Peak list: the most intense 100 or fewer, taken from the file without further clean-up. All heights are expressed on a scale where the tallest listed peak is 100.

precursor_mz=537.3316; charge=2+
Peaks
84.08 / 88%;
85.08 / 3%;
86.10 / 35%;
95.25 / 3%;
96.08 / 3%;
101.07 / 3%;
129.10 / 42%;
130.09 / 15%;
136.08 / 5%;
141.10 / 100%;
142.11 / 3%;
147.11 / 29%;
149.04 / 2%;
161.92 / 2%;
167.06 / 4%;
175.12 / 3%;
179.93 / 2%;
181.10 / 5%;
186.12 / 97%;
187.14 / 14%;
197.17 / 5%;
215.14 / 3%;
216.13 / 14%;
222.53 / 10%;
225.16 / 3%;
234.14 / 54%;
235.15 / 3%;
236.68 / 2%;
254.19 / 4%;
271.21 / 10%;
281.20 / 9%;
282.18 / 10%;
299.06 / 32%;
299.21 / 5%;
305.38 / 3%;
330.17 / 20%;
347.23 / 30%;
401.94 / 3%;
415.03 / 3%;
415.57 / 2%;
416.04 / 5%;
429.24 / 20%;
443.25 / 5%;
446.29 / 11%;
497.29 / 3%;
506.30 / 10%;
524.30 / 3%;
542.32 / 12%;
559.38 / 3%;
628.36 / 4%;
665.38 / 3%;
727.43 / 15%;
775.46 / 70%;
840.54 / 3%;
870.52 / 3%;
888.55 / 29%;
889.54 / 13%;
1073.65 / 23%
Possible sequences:
* [+57.0215]-KLSEIVLSK (confidence 0.70)
* K[+57.0215]LSEIVLSK (confidence 0.20)
The site of the modification is ambiguous.
Precursor neutral mass: 1072.649 Da
Fragment annotation under the best match: 186.12 [b_1], 84.08 [imm. K-NH3], 775.46 [y_7], 234.14 [y_2], 129.10 [y_1-H2O], 86.10 [imm. L/I], 347.23 [y_3], 888.55 [y_8], 147.11 [y_1], 330.17 [int. LSE], 429.24 [int. SEIV], 130.09 [y_1-NH3], 727.43 [b_6], 216.13 [y_2-H2O], 446.29 [y_4], 271.21 [a_2], 282.18 [b_2-NH3], 281.20 [b_2-H2O], 443.25 [int. LSEI], 299.21 [b_2], 628.36 [b_5], 559.38 [y_5], 235.15 [y_2 isotope], 870.52 [y_8-H2O], 85.08 [imm. K-NH3 isotope], 215.14 [y_4-NH3++]

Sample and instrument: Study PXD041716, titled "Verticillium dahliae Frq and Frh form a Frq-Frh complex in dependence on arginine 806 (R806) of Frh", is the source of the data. The biological source of the sample is Verticillium dahliae JR2. Recorded for this sample: strain: JR2; material: mycelium; medium: simulated xylem medium; time: 2 days; extract: GFP pull-down eluate. The proteins had been digested by trypsin. Instrument of acquisition: Q Exactive HF. These are deconvoluted peaks, so an ion of higher charge, the precursor included, can appear at its 1+ m/z.